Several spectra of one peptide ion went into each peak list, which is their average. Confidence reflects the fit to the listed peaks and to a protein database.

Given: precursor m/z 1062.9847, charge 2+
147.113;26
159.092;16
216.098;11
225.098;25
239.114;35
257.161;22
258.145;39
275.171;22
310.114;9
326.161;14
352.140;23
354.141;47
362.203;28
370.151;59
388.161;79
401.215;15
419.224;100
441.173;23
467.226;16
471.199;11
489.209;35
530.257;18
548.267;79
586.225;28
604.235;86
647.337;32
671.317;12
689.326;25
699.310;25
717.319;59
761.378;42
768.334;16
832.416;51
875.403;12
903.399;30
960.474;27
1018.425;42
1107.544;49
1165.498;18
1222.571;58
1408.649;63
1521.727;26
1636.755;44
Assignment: YSHTDLWDFQANVEGSQK
Estimated confidence: 99%
PTMs: none | Formula: C94H133N25O32 | From protein: Iron uptake system component EfeO (efeO, P0AB24) | Taxon: Escherichia coli
Peak identities:
| m/z | ion |
|---|---|
| 147.113 | y1+ |
| 159.092 | imm(W) |
| 216.098 | int SQ |
| 225.098 | int SH |
| 239.114 | int HT |
| 257.161 | y2-H2O+ |
| 258.145 | y2-NH3+ |
| 275.171 | y2+ |
| 354.141 | int HTD |
| 362.203 | y3+ |
| 370.151 | b3-H2O+ |
| 388.161 | b3+ |
| 401.215 | y4-H2O+ |
| 419.224 | y4+ |
| 441.173 | int SHTD |
| 467.226 | int HTDL |
| 471.199 | b4-H2O+ |
| 489.209 | b4+ |
| 530.257 | y5-H2O+ |
| 548.267 | y5+ |
| 586.225 | b5-H2O+ |
| 604.235 | b5+ |
| 647.337 | y6+ |
| 689.326 | a6+ |
| 699.310 | b6-H2O+ |
| 717.319 | b6+ |
| 761.378 | y7+ |
| 832.416 | y8+ |
| 875.403 | a7+ |
| 903.399 | b7+ |
| 960.474 | y9+ |
| 1018.425 | b8+ |
| 1107.544 | y10+ |
| 1165.498 | b9+ |
| 1222.571 | y11+ |
| 1408.649 | y12+ |
| 1521.727 | y13+ |
| 1636.755 | y14+ |

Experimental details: The sample is from Escherichia coli. Frag. method: HCD.